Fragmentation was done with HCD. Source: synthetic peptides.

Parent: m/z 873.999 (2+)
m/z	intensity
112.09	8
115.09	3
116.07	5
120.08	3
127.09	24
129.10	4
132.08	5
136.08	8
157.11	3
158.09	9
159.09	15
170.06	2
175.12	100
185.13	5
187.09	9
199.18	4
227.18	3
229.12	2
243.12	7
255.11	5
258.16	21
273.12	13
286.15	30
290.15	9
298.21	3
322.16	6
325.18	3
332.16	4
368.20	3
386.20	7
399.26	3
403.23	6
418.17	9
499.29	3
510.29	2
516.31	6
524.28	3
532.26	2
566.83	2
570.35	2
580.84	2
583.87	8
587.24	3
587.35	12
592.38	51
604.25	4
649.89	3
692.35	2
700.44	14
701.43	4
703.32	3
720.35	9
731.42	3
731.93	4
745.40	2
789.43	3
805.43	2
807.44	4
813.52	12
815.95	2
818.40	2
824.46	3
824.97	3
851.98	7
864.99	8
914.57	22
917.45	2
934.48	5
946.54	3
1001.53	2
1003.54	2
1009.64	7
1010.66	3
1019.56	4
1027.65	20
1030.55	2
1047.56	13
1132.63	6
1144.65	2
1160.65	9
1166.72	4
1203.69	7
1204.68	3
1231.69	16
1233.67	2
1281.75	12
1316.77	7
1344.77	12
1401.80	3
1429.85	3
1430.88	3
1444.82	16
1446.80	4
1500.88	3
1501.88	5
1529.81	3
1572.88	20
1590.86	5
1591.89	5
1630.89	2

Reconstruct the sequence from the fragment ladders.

The precursor sits at m/z 873.999 with charge 2+, so the neutral mass is 1745.983 Da.

y ladder, read from the C-terminal end, beginning with water plus a proton (19.018):
y1 175.12: +156.10 = R
y2 290.15: +115.03 = D
y3 403.23: +113.08 = L/I
y4 516.31: +113.08 = L/I
y5 587.35: +71.04 = A
y6 700.44: +113.09 = L/I
y7 813.52: +113.08 = L/I
y8 914.57: +101.05 = T
y9 1027.65: +113.08 = L/I
What remains between the final y ion and the whole peptide (MH+)? 719.34 = a stretch of undetermined residues

With a proton (1.007) as the starting point, the b ladder from the N-terminus reads:
b2 286.15: +285.14 = possibly E + R, or V + W
b ion 720.35: +434.20 = a stretch of undetermined residues
b ion 934.48: +214.13 = possibly L/I + T
b ion 1047.56: +113.08 = L/I
b ion 1160.65: +113.09 = L/I
b ion 1231.69: +71.04 = A
b ion 1344.77: +113.08 = L/I
b ion 1572.88: +228.11 = possibly D + L/I, or E + V, or M + P
Going from the last b ion to the whole peptide (MH+ minus water): 156.10 = R

The steps fix [gap 285.14][gap 434.20]LTLLALLDR, where a mass stands for residues that they leave open. L stands for leucine or isoleucine, which have the same mass.

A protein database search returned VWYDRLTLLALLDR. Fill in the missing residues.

VW weighs 285.148, for the gap of 285.14.
YDR weighs 434.191, for the gap of 434.20.
Calculated mass 1745.983 Da; observed 1745.983 Da.

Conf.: 0.99
Annotation: y1 = 175.12, y2 = 290.15, y3 = 403.23, y4 = 516.31, y5 = 587.35, y6 = 700.44, y7 = 813.52, y8 = 914.57, y9 = 1027.65, y10 2+ = 592.38, y11 2+ = 649.89, y12 2+ = 731.42, y13 2+ = 824.46, b2 = 286.15, b5 = 720.35, b7 = 934.48, b8 = 1047.56, b8 2+ = 524.28, b9 = 1160.65, b10 = 1231.69, b11 = 1344.77, b13 = 1572.88, y1-H2O = 157.11, y1-NH3 = 158.09, y2-NH3 = 273.12, y3-NH3 = 386.20, y4-NH3 = 499.29, y9-H2O = 1009.64, y10-NH3 = 1166.72, y10-NH3 2+ = 583.87, y11-NH3 = 1281.75, y12-NH3 = 1444.82, y13-NH3 = 1630.89, y13-NH3 2+ = 815.95, b5-NH3 = 703.32, b7-NH3 = 917.45, a2 = 258.16, a5 = 692.35, a10 = 1203.69, a11 = 1316.77, prec-H2O 2+ = 864.99, internal LA = 185.13, internal LL-CO = 199.18, internal LL = 227.18, internal LD = 229.12, internal LLA = 298.21, internal TLLA = 399.26, R-NH3 immonium = 112.09, Y immonium = 136.08, W immonium = 159.09, y12 2+ 13C = 731.93, y13 2+ 13C = 824.97